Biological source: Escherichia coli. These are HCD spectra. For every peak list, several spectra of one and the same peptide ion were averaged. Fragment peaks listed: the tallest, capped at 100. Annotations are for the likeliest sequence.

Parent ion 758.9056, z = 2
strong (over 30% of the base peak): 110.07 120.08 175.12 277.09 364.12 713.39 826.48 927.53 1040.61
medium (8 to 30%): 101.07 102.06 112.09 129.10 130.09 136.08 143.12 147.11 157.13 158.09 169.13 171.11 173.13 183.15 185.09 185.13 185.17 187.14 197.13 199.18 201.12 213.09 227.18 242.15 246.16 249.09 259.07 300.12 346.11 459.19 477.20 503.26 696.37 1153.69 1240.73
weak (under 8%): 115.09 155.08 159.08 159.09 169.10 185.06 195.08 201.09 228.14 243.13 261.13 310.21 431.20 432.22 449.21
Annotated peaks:
175.12  y1 +R
246.16  y2 +A
432.22  y4 +GE
503.26  y5 +A
713.39  y7 +PL
826.48  y8 +L
927.53  y9 +T
1040.61  y10 +L
1153.69  y11 +L
1240.73  y12 +S
277.09  b2 +M[Oxidation]E
364.12  b3 +S
477.20  b4 +L
158.09  y1-NH3
696.37  y7-NH3
213.09  b2-CH4SO
259.07  b2-H2O
300.12  b3-CH4SO
346.11  b3-H2O
459.19  b4-H2O
249.09  a2
449.21  a4
157.13  int LA-CO
173.13  int SL-CO
185.13  int LA
199.18  int LL-CO
201.09  int EA
201.12  int SL
227.18  int LL
242.15  int LAG
102.06  immonium E
112.09  immonium R-NH3
Best hit: M[Oxidation]ESLLTLPLAGEAR (very high)
Bonds covered: 10 of 13 | Taxon: Escherichia coli | Stretches of unproven order: M1-E2, P8-L9, G11-E12